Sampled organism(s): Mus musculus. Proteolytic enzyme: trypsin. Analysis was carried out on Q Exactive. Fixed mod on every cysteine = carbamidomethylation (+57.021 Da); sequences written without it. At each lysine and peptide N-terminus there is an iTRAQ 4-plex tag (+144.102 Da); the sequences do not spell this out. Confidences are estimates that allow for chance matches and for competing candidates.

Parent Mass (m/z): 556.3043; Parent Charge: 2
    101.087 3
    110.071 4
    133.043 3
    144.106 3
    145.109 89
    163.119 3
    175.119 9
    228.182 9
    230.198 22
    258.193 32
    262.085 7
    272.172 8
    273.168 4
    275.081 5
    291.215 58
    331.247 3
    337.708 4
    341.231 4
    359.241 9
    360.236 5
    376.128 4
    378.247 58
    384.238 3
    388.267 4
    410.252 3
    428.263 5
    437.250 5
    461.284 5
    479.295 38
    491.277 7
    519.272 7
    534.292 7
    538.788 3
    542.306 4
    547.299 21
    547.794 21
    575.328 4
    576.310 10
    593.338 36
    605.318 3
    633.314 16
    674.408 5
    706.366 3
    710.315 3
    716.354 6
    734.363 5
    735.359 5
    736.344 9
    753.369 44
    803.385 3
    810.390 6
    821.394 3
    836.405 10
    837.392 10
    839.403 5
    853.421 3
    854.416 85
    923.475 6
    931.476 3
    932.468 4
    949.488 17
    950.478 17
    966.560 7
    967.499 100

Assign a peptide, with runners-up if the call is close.
LTCNTSK
ID confidence: 99%

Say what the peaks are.
145.11 -> intact tag; 854.42 -> y6; 291.22 -> y1; 378.25 -> y2; 753.37 -> y5; 479.30 -> y3; 593.34 -> y4; 258.19 -> b1; 230.20 -> a1; 547.79 -> precursor-NH3 2+; 547.30 -> precursor-H2O 2+; 633.31 -> b4; 836.41 -> y6-H2O; 837.39 -> y6-NH3; 576.31 -> y4-NH3; 736.34 -> y5-NH3; 359.24 -> b2; 262.09 -> internal TC; 519.27 -> b3; 491.28 -> a3; 716.35 -> b5-H2O; 735.36 -> y5-H2O; 734.36 -> b5; 360.24 -> y2-H2O; 275.08 -> internal CN; 461.28 -> y3-H2O; 376.13 -> internal TCN; 575.33 -> y4-H2O; 341.23 -> b2-H2O; 821.39 -> b6; 605.32 -> a4; 803.39 -> b6-H2O; 331.25 -> a2; 706.37 -> a5; 133.04 -> immonium C(cam)

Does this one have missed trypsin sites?
None present.

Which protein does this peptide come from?
Flavin-containing monooxygenase (Gm4846, B2RWH8), residues 59 to 65 (shared; other genes: 1).

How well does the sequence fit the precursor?
A theoretical m/z of 556.3046 puts the error at -0.6 ppm.

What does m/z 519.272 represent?
m/z 519.272: b3, the first 3 residues (LTC), charge 1+.